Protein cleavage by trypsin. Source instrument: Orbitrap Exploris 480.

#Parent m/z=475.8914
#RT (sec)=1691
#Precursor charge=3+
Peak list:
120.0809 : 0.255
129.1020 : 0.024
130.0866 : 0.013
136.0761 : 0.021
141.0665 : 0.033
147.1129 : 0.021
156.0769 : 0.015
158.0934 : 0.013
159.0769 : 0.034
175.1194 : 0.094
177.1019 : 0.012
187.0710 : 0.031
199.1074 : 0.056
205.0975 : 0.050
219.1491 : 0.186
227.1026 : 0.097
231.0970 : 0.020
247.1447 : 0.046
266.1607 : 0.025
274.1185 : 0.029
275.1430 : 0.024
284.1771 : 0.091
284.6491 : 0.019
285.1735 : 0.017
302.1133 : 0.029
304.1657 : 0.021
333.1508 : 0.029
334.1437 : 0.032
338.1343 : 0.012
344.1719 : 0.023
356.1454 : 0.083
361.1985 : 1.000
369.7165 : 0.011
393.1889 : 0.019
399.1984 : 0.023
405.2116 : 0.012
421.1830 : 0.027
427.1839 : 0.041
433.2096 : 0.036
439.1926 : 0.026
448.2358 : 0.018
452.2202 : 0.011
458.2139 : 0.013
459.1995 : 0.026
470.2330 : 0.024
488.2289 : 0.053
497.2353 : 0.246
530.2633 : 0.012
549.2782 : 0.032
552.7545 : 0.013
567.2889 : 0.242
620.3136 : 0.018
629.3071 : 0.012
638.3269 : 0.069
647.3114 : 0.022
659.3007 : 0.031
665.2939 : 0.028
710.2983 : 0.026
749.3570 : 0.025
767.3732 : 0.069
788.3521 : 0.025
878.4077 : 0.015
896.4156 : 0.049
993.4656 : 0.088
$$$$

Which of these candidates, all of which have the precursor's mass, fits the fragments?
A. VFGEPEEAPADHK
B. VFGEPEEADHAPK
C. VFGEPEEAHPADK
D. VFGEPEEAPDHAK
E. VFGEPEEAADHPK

A, VFGEPEEAPADHK. Count of matched b and y ions: 16 for A, 13 for B, 13 for C, 14 for D and 13 for E.

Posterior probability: 0.99
Assigned peaks:
ion	m/z
Imm-F	120.0809
y_1-H2O	129.1020
y_1-NH3	130.0866
y_1	147.1129
int(GE-CO)	159.0769
int(FG-CO)	177.1019
int(GE)	187.0710
int(EP-CO)	199.1074
int(FG)	205.0975
a_2	219.1491
int(EP)	227.1026
b_2	247.1447
y_2-H2O	266.1607
y_5-H2O 2+	275.1430
y_2	284.1771
b_3	304.1657
int(EPE-H2O)	338.1343
int(EPE)	356.1454
y_3	399.1984
a_4	405.2116
int(PADH)	421.1830
int(PEEA)	427.1839
b_4	433.2096
y_4-H2O	452.2202
y_4	470.2330
y_9-H2O 2+	488.2289
y_9 2+	497.2353
b_5	530.2633
y_5-H2O	549.2782
y_10-H2O 2+	552.7545
y_5	567.2889
y_6-H2O	620.3136
y_6	638.3269
b_6	659.3007
y_7-H2O	749.3570
y_7	767.3732
b_7	788.3521
y_8-H2O	878.4077
y_8	896.4156
y_9	993.4656